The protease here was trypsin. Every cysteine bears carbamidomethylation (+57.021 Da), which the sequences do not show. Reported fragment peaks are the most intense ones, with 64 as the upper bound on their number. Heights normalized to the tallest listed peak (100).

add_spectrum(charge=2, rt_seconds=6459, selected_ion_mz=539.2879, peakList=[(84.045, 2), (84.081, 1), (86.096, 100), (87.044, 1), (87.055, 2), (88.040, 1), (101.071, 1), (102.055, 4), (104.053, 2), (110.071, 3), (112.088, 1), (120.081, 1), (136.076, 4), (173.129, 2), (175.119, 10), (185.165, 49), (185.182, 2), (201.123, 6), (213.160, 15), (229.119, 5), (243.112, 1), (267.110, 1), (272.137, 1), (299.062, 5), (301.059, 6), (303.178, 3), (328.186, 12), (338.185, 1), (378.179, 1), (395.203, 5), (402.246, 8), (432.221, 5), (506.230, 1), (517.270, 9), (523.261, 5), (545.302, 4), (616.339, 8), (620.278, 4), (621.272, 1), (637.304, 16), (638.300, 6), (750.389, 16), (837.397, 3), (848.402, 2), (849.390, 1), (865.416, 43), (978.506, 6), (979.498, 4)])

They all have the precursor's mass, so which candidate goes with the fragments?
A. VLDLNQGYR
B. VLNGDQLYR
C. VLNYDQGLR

Result: A, VLDLNQGYR. b and y ions with a match: 10 for A, 5 for B and 4 for C.

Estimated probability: 99%
Fragment ions: {"immonium L/I": 86.096, "a2": 185.165, "y7": 865.416, "y6": 750.389, "y5": 637.304, "b2": 213.160, "b3": 328.186, "y1": 175.119, "internal-LD-CO": 201.123, "y8": 978.506, "internal-LD": 229.119, "y4": 523.261, "y3": 395.203, "y5-NH3": 620.278, "immonium Y": 136.076, "immonium N": 87.055, "immonium Q-NH3": 84.045, "y3-NH3": 378.179, "immonium D": 88.040, "immonium Q": 101.071, "immonium R-NH3": 112.088, "y4-NH3": 506.230, "y2": 338.185}